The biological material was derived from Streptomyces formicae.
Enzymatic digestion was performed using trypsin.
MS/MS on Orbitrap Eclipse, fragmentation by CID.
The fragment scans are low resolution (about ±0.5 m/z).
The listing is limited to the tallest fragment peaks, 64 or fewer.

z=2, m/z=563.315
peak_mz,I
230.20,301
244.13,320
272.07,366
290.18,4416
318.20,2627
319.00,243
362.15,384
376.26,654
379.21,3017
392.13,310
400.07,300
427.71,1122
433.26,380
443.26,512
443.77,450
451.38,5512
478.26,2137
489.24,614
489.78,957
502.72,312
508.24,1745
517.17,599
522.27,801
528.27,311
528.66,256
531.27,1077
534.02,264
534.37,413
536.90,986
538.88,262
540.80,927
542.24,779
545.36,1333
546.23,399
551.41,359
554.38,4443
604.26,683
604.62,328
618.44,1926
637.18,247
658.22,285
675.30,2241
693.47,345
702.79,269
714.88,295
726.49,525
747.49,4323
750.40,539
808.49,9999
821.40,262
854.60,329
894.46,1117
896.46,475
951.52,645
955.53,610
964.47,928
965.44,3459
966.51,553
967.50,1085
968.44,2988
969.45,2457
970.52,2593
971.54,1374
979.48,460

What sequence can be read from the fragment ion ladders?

The precursor sits at m/z 563.315 with charge 2+, so the neutral mass is 1124.615 Da.

Reading the y ions from the C-terminus, with water plus a proton (19.018) as the start:
y? 379.21: +360.19 = an open gap
y? 508.24: +129.03 = E
y? 750.40: +242.16 = perhaps E + L/I, or N + Q (order unknown)
From the last y ion up to MH+: 375.22 = A with the terminal +304.21

The b ions, taken from the N-terminus, build up from a proton (1.007):
b1 376.26: +375.25 = A with the terminal +304.21
b3 618.44: +242.18 = perhaps E + L/I, or N + Q (order unknown)
b4 747.49: +129.05 = E
b5 894.46: +146.97 = F
b6 951.52: +57.06 = G
MH+ minus water minus the last b ion: 156.09 = R

Partial sequence: [+304.2071]-A[242.18 Da]EFGR.

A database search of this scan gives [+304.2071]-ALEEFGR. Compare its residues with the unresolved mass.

Gap 242.18 -> LE (242.127)
Whole peptide: calculated 1124.615 Da, measured 1124.615.

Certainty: near certain
Fragment annotation: y(3)-NH3 362.15, b(1) 376.26, y(3) 379.21, y(4) 508.24, p-H2O^2 554.38, b(3) 618.44, b(4) 747.49, y(6) 750.40, b(5) 894.46, b(6) 951.52